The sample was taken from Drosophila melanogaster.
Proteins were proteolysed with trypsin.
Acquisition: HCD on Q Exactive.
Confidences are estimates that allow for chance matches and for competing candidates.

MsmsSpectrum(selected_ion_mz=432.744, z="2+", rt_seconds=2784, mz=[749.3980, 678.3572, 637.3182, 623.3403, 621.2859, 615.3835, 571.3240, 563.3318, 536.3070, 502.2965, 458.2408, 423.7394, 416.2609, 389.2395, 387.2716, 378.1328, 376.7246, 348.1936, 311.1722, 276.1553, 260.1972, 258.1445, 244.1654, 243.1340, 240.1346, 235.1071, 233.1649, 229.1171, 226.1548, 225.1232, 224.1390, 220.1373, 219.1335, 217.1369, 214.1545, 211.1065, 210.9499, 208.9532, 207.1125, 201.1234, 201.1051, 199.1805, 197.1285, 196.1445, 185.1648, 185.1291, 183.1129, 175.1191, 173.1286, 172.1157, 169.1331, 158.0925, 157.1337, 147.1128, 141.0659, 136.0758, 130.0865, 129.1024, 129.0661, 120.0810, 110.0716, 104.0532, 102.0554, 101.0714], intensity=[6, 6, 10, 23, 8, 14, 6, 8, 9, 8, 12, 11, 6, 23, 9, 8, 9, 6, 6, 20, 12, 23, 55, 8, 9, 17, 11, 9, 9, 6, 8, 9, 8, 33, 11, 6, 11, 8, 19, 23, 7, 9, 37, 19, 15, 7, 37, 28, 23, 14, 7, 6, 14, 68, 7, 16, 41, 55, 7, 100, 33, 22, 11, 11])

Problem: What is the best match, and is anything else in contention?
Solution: {"QLSFLEK": "confident"}

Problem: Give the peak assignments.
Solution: {"a1": 101.0714, "Imm-E": 102.0554, "Imm-F": 120.0810, "y1-H2O": 129.1024, "y1-NH3": 130.0865, "y1": 147.1128, "a2": 214.1545, "b2-H2O": 224.1390, "b2-NH3": 225.1232, "y2-H2O": 258.1445, "y2": 276.1553, "b3-H2O": 311.1722, "LSF internal": 348.1936, "y3": 389.2395, "parent-H2O++": 423.7394, "b4-H2O": 458.2408, "y4": 536.3070, "b5-H2O": 571.3240, "y5": 623.3403}

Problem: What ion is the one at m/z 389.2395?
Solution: Peak at m/z 389.2395, assigned y3: the last 3 residues (LEK), charge 1+.